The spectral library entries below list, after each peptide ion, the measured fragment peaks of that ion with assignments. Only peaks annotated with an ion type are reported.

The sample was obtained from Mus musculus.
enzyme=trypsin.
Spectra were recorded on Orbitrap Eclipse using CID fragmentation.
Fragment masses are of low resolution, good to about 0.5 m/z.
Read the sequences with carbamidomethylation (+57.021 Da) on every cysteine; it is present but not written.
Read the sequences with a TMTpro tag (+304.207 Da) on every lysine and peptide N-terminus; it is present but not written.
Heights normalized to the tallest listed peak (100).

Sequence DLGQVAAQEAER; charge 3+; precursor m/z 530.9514
#1 304.2/20.3 y2
#2 375.3/10.2 y3
#3 388.0/25.4 y7^2
#4 409.3/58.7 b5^2
#5 437.2/14.7 y8^2
#6 445.0/100.0 b6^2
#7 480.3/55.1 b7^2
#8 501.5/30.2 y9^2
#9 504.3/14.0 y4
#10 609.0/43.1 b9^2
#11 632.5/23.0 y5
#12 633.4/5.1 y5 M+1
#13 644.7/49.6 b10^2
#14 703.2/20.8 y6
#15 708.9/12.2 b11^2
#16 718.4/29.1 b4
#17 774.3/22.5 y7
Reliability: firm

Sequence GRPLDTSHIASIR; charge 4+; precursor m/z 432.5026
#1 348.9/5.8 y6^2
#2 375.2/16.4 y3
#3 376.1/3.6 y3 M+1
#4 390.3/29.6 b8^3
#5 422.2/11.3 b5^2 or b9-H2O^3
#6 442.8/4.8 y8^2
#7 446.3/49.9 y4
#8 447.3/6.6 y4 M+1
#9 516.3/22.9 b7^2
#10 559.3/14.1 y5
#11 560.4/3.2 y5 M+1
#12 585.0/100.0 b8^2
Reliability: firm

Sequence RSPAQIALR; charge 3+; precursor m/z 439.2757
#1 175.1/24.3 y1
#2 231.1/13.3 b1^2
#3 288.2/6.2 y2
#4 300.8/17.4 y5^2
#5 359.1/17.9 y3 or b4^2
#6 422.8/19.6 b5^2
#7 472.3/18.7 y4
#8 479.2/16.2 b6^2
#9 514.9/100.0 b7^2
#10 571.5/80.0 b8^2
#11 600.4/14.4 y5
#12 671.3/3.8 y6
#13 768.4/10.0 y7
Reliability: firm

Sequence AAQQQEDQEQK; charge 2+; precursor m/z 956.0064
#1 419.3/12.8 a2
#2 451.5/19.6 y1
#3 575.3/39.8 b3
#4 579.5/17.4 y2
#5 703.5/44.2 b4
#6 831.7/84.2 b5
#7 1075.7/55.3 b7
#8 1203.6/22.1 b8
#9 1319.7/100.0 y8-NH3
#10 1460.9/99.5 b10
Reliability: firm

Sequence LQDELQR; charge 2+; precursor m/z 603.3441
#1 390.3/4.2 a1
#2 416.4/34.3 y3
#3 418.3/31.3 b1
#4 518.5/3.5 a2
#5 545.4/100.0 y4
#6 594.6/24.6 p-H2O^2
#7 660.3/8.2 y5
#8 661.5/91.2 b3
#9 788.3/16.3 y6
#10 789.3/9.3 y6 M+1
#11 903.6/17.8 b5
#12 1031.6/22.1 b6
#13 1032.7/4.6 b6 M+1
Reliability: good